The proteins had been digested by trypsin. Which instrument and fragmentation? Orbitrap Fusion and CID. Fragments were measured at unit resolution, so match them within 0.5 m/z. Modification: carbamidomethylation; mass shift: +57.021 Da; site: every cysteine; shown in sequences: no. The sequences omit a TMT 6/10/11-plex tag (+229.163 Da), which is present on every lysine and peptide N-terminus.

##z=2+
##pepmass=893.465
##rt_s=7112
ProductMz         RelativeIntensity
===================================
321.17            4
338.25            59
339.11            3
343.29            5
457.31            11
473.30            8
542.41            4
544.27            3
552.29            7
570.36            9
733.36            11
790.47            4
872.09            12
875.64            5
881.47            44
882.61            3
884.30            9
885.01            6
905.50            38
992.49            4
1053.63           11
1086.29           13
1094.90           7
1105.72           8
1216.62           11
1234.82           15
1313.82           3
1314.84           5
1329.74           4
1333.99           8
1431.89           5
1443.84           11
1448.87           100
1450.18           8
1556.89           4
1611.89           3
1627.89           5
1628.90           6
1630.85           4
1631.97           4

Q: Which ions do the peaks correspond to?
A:
m/z 338.25: y2
m/z 552.29: y4
m/z 881.47: y7
m/z 1053.63: y9
m/z 1216.62: y10
m/z 1329.74: y11
m/z 1443.84: y12
m/z 343.29: b1
m/z 457.31: b2
m/z 570.36: b3
m/z 733.36: b4
m/z 790.47: b5
m/z 905.50: b6
m/z 992.49: b7
m/z 1105.72: b8
m/z 1234.82: b9
m/z 1333.99: b10
m/z 1448.87: b11
m/z 1611.89: b12
m/z 321.17: y2-17
m/z 1431.89: b11-17
m/z 542.41: a3
m/z 884.30: p-18^2
m/z 882.61: y7 13C

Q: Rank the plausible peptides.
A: {"LNLYGDSIEVDYR": "99%"}

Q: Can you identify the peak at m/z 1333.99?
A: m/z 1333.99 corresponds to b10, i.e. the first 10 residues (LNLYGDSIEV), charge 1+.

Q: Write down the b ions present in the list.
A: b1, b2, b3, b4, b5, b6, b7, b8, b9, b10, b11 and b12.

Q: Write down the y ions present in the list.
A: y2, y4, y7, y9, y10, y11 and y12.

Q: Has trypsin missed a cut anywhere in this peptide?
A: Zero.